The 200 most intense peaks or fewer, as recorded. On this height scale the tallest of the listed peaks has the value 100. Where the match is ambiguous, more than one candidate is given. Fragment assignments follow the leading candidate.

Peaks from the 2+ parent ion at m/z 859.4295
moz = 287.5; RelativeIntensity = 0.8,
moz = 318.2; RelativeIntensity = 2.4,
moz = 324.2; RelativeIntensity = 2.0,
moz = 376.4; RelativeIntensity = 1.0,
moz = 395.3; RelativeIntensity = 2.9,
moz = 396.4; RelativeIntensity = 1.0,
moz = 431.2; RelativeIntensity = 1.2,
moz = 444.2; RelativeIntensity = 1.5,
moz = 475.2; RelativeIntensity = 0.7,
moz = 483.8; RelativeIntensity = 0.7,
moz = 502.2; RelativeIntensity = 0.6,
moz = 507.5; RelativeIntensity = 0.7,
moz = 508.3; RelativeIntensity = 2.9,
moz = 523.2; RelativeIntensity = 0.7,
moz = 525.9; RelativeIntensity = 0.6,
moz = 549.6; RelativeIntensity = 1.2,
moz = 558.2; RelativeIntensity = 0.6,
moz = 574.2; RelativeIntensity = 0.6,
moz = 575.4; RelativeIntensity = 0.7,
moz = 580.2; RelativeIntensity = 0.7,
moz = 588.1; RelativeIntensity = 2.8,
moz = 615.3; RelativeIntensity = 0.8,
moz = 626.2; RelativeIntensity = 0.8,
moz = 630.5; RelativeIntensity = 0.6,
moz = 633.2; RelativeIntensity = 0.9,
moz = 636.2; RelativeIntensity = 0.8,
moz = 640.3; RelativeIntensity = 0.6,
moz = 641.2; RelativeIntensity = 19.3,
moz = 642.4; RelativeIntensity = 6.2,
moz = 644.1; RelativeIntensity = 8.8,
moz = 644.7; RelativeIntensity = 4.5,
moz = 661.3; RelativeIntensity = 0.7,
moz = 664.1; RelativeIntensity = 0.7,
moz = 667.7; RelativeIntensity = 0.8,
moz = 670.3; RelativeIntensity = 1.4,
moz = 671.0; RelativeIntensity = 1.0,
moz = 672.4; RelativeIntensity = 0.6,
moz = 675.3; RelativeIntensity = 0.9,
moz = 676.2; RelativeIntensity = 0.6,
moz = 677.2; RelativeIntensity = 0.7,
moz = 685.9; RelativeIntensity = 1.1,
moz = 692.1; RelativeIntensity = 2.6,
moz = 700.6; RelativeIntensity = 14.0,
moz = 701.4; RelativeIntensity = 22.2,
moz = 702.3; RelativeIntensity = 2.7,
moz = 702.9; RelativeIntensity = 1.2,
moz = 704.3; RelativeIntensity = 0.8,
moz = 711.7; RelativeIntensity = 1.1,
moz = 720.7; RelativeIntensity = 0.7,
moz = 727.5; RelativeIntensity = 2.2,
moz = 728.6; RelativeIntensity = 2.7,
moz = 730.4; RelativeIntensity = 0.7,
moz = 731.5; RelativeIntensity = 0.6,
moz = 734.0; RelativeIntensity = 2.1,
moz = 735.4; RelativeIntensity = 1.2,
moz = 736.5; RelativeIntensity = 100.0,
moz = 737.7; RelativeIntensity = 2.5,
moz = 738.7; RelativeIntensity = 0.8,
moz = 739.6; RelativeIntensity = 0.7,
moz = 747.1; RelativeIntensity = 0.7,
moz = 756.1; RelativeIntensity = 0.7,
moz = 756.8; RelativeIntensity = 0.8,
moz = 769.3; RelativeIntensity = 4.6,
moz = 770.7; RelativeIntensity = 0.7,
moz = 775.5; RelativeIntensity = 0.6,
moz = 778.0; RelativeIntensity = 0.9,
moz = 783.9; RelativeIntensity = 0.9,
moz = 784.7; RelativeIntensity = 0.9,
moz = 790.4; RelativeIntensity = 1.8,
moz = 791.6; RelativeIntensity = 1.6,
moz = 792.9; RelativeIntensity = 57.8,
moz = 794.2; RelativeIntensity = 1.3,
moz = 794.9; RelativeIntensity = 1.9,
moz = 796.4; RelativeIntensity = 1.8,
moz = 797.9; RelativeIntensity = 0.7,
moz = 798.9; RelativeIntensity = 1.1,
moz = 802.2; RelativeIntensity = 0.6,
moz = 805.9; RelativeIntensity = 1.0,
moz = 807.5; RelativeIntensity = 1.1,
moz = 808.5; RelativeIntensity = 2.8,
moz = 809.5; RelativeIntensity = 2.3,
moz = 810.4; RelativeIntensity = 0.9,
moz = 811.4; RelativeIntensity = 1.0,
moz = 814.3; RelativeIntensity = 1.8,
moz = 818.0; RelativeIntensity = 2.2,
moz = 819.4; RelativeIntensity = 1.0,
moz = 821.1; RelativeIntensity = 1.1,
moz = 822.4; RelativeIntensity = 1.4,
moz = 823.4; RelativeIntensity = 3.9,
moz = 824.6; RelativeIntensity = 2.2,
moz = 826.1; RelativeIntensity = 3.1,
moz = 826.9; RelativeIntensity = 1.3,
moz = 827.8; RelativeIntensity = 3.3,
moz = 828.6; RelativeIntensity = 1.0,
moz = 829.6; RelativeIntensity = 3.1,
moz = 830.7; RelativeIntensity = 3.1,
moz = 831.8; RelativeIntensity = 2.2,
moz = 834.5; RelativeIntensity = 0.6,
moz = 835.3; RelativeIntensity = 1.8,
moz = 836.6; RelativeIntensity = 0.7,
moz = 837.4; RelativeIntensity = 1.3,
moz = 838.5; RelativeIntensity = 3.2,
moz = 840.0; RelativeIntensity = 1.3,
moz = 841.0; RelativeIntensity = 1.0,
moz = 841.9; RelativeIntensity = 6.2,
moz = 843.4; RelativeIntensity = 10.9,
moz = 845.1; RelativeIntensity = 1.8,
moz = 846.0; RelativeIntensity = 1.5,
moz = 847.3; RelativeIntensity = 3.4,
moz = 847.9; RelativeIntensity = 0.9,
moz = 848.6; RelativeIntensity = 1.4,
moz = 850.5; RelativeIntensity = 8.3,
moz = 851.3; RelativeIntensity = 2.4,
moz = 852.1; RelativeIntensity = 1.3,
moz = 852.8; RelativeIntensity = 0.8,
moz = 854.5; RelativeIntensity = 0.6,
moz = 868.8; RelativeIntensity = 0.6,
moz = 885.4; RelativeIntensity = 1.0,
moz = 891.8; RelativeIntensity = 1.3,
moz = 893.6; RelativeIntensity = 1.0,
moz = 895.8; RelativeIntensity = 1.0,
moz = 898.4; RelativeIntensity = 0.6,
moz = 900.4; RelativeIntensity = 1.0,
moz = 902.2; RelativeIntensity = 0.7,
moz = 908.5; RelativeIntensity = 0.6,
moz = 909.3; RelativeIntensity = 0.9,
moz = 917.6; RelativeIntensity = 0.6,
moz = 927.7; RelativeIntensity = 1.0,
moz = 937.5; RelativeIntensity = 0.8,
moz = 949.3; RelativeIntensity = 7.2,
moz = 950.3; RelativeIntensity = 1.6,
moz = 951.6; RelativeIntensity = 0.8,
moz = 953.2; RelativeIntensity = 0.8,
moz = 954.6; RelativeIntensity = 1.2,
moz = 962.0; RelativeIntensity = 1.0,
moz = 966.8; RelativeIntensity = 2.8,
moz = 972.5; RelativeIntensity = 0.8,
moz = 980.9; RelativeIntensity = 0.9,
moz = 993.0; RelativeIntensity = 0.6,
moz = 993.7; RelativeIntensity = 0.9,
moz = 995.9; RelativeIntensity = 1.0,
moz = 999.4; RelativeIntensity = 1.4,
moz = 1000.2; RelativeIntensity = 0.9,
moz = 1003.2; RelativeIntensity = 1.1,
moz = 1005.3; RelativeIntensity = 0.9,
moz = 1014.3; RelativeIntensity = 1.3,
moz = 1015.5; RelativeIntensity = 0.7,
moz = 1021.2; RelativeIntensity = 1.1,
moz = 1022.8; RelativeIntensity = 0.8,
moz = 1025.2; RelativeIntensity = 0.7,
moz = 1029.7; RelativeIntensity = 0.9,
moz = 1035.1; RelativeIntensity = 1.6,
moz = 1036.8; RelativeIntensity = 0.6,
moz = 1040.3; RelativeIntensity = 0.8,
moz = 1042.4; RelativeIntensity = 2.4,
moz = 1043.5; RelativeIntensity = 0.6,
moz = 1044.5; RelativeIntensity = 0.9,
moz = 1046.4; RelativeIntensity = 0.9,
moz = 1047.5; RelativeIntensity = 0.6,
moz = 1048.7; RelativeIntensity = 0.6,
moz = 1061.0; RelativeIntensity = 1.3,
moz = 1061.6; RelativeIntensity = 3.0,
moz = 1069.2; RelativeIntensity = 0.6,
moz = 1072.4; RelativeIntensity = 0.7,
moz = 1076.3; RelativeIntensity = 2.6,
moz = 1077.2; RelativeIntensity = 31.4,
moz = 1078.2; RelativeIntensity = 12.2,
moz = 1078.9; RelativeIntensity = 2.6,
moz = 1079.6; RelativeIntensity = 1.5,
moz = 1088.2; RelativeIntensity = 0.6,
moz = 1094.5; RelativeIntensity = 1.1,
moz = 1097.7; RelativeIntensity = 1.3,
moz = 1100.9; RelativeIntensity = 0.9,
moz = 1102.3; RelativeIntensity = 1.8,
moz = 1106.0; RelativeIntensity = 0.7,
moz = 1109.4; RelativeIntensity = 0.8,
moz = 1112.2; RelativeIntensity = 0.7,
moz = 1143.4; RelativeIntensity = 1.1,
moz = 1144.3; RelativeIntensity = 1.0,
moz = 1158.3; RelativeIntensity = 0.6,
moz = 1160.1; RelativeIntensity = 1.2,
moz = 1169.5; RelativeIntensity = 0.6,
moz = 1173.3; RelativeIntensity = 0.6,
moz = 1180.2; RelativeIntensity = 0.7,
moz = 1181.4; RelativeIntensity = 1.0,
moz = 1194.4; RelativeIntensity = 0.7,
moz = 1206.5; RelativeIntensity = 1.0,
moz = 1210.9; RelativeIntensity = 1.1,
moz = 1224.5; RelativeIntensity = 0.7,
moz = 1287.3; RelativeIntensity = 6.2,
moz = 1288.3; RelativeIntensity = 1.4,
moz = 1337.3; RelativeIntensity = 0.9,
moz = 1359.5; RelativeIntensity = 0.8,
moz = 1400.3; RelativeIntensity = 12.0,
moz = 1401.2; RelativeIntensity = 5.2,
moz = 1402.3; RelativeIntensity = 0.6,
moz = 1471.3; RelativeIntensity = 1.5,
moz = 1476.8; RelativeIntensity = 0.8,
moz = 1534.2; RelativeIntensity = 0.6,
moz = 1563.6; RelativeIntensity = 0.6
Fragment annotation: 318.2: y3 +ALD; 641.2: y6 +PLL; 769.3: y7 +Q; 818.0: b5; 949.3: b6 +M; 1077.2: b7 +Q; 1287.3: b9 +PL; 1400.3: b10 +L; 850.5: precursor-H2O++; 950.3: b6 M+1; 1078.2: b7 M+1; 1288.3: b9 M+1; 1401.2: b10 M+1
Candidates:
- [+229.1629]-SEEENMQPLLALD	99%
Elemental formula: C70[13C]4H121N16[15N]O27S | Calculated mass: 1716.8443 Da | Error: +0.1 ppm | Intensity explained: 20% | Cleavages seen: 5 of 12 | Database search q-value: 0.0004 | Residues whose order the peaks leave open: S1-N5, P8-L9, A11-D13

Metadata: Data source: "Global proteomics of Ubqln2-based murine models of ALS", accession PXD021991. Species in the dataset: Homo sapiens and Mus musculus. The digesting enzyme was trypsin. Acquired with CID fragmentation. MS2 resolution: low (0.5 m/z tolerance).